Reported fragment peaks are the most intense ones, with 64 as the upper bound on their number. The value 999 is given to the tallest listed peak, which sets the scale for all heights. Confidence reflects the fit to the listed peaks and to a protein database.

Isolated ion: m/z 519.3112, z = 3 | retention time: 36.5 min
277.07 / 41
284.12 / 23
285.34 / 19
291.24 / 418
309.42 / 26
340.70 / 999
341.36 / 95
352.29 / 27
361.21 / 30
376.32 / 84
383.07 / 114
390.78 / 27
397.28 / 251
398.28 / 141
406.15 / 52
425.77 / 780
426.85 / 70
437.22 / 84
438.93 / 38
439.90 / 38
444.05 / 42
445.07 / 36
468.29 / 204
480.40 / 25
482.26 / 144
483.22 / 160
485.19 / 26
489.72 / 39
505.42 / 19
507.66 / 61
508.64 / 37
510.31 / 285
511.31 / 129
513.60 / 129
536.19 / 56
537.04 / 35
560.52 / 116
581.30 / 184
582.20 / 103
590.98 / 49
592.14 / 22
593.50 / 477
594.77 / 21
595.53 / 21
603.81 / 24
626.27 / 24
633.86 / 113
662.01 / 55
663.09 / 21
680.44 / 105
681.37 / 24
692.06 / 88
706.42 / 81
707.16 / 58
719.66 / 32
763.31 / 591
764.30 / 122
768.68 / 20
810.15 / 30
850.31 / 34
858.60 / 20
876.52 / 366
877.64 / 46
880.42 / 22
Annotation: 340.70 (b4++); 425.77 (b6++); 763.31 (y7); 593.50 (y5); 291.24 (b3++); 876.52 (y8); 397.28 (b5++); 581.30 (b3); 482.26 (b7++); 513.60 (precursor-H2O+++); 764.30 (y7 isotope); 560.52 (b9++); 633.86 (b10++); 680.44 (b4); 437.22 (y3); 706.42 (y6); 877.64 (y8 isotope); 438.93 (y8++); 681.37 (b4 isotope)
Ranked matches: {"[TMT6plex]-TLHVLGLGVFDR": 0.99}
Elemental formula: C69[13C]4H119N18[15N]O18
Monoisotopic mass: 1554.9085 Da
Error: +2.1 ppm
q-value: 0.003
Species: Homo sapiens
Order not shown by the fragments: T1-H3, G8-V9, D11-R12

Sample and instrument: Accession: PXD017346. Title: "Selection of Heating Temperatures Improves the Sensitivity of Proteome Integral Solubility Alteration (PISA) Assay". The sample was sourced from Homo sapiens. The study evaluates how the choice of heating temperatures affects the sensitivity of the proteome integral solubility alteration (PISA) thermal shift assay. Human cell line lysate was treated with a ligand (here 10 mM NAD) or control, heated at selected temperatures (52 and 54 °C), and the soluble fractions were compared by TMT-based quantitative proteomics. The peptides come from proteins digested with trypsin. Mass spectrometer Orbitrap Fusion, fragmentation CID. Expect fragment mass errors of up to 0.5 m/z.